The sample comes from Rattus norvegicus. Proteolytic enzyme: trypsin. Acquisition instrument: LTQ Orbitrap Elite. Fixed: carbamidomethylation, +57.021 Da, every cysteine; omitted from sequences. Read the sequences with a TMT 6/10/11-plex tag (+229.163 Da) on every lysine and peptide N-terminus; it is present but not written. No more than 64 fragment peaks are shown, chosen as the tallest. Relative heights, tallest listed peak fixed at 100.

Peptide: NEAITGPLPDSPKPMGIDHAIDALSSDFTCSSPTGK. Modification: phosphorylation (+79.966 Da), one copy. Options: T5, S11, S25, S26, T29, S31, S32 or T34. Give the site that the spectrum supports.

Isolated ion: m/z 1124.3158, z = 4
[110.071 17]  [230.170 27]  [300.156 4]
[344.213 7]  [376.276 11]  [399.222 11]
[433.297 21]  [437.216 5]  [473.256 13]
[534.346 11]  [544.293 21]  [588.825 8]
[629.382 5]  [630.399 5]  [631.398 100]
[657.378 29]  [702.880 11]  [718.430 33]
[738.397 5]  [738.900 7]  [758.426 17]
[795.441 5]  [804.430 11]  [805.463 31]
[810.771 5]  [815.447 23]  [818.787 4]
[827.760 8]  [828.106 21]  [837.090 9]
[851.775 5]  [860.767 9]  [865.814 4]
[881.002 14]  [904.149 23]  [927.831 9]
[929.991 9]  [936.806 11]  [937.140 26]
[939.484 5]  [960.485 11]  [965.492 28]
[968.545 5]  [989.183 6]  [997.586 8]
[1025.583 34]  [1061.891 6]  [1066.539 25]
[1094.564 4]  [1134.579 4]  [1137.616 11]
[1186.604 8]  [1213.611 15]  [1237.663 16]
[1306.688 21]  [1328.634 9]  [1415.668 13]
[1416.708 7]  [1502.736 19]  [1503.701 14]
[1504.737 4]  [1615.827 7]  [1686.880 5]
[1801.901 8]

Modified at S11: NEAITGPLPDS(+79.97)PKPMGIDHAIDALSSDFTCSSPTGK. A fit to b5 at 758.426, b6 at 815.447 and b8 at 1025.583 is obtained with S11 and not with T5. A fit to b20+++ at 860.767, b22+++ at 936.806 and b23+++ at 960.485 is obtained with S11 and not with S25. The signal assigned to b22+++ at 936.806, b23+++ at 960.485 and y11 at 1415.668 is compatible with S11 and not with S26.

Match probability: 0.99
Ions assigned: 376.276 is y1 | 433.297 is y2 | 534.346 is y3 | 631.398 is y4 | 718.430 is y5 | 805.463 is y6 | 965.492 is y7 | 1066.539 is y8 | 1213.611 is y9 | 1328.634 is y10 | 1415.668 is y11 | 344.213 is b1 | 473.256 is b2 | 544.293 is b3 | 657.378 is b4 | 758.426 is b5 | 815.447 is b6 | 1025.583 is b8 | 1237.663 is b10 | 929.991 is b13++ | 1186.604 is b18++ | 837.090 is b19+++ | 860.767 is b20+++ | 936.806 is b22+++ | 960.485 is b23+++ | 1306.688 is b11-H3PO4 | 881.002 is b13-H3PO4++ | 1137.616 is b18-H3PO4++ | 629.382 is a4 | 997.586 is a8 | 300.156 is internal AID | 437.216 is internal IDHA | 110.071 is imm. H | 230.170 is intact tag | 937.140 is b22+++ iso1